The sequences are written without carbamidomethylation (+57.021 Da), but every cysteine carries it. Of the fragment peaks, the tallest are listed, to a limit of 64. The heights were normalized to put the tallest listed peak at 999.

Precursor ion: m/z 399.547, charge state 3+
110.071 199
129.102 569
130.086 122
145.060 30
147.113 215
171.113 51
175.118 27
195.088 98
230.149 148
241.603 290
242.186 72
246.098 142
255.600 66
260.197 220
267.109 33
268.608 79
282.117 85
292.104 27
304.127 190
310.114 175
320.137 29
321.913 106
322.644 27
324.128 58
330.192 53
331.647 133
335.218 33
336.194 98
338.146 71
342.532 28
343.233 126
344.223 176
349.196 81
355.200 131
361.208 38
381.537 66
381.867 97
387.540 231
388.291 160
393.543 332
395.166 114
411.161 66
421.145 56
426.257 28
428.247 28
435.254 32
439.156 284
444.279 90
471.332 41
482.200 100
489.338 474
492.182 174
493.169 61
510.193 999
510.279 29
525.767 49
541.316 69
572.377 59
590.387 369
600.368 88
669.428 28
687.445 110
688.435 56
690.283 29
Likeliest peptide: N(+0.98)GHEAPTTKIK 99%
PTMs: deamidation on N1 | Theoretical neutral mass: 1195.6197 Da | Intensity explained: 77% | Bonds covered: 9 of 10 | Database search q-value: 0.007 | Order not shown by the fragments: G2-H3
Annotation: 110.071 = imm H, 129.102 = y(1)-H2O, 130.086 = y(1)-NH3, 145.060 = a(2), 147.113 = y(1), 195.088 = int(GH), 230.149 = int(TK), 242.186 = y(2)-H2O, 255.600 = b(5)++, 260.197 = y(2), 267.109 = int(HE), 282.117 = a(3), 292.104 = b(3)-H2O, 304.127 = b(6)++, 310.114 = b(3), 320.137 = int(HEA-H2O), 324.128 = int(GHE), 335.218 = y(6)-H2O++, 338.146 = int(HEA), 343.233 = int(TKI), 344.223 = y(6)++, 361.208 = y(10)+++, 388.291 = y(3), 393.543 = parent-H2O+++, 395.166 = int(GHEA), 411.161 = a(4), 421.145 = b(4)-H2O, 428.247 = int(PTTK), 435.254 = y(8)-H2O++, 439.156 = b(4), 444.279 = int(TTKI), 471.332 = y(4)-H2O, 482.200 = a(5), 489.338 = y(4), 492.182 = b(5)-H2O, 493.169 = b(5)-NH3, 510.193 = b(5), 525.767 = b(10)++, 572.377 = y(5)-H2O, 590.387 = y(5), 669.428 = y(6)-H2O, 687.445 = y(6), 690.283 = b(7)-H2O

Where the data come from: Conditions of this sample: run type: standard; material: synthetic tryptic peptide pool. Note that the data were acquired on Orbitrap Fusion ETD with HCD fragmentation. The sample consists of synthetic peptides.